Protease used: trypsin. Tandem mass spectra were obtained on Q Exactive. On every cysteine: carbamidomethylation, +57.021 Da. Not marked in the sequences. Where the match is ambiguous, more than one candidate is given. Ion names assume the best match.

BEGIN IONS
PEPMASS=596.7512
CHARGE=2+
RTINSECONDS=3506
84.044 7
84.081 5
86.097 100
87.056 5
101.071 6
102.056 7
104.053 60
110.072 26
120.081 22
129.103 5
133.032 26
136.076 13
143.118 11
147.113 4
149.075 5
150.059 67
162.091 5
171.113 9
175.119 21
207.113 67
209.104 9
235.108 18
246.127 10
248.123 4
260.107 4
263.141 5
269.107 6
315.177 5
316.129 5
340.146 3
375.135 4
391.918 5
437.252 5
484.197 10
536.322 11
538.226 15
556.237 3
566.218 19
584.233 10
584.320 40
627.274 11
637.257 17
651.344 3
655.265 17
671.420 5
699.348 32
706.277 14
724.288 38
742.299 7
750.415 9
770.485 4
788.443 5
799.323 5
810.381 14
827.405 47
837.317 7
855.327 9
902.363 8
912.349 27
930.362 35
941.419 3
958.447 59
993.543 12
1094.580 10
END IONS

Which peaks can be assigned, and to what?
150.059 is y1 +M, 263.141 is y2 +I, 316.129 is b2 +EW, 584.233 is b4 +MH, 655.265 is b5 +A, 742.299 is b6 +S, 930.362 is b8 +MG, 566.218 is b4-H2O, 637.257 is b5-H2O, 724.288 is b6-H2O, 855.327 is b7-H2O, 912.349 is b8-H2O, 102.056 is a1, 556.237 is a4, 627.274 is a5, 902.363 is a8, 143.118 is internal GI-CO, 171.113 is internal GI, 209.104 is internal HA, 269.107 is internal MH, 340.146 is internal MHA, 84.044 is imm. E-H2O, 86.097 is imm. L/I, 104.053 is imm. M, 110.072 is imm. H

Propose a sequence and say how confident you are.
EWMHASMGIM, confident, 99%

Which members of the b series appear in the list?
b2, b4, b5, b6 and b8.

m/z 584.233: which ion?
m/z 584.233 is identified as b4, representing the first 4 residues (EWMH), charge 1+.

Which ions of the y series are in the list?
y1 and y2.

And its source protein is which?
Long-chain fatty acid--CoA ligase (FUT82_13610, A0AAE6IV50, Treponema phagedenis), residues 70 to 79 (shared; other genes: 1).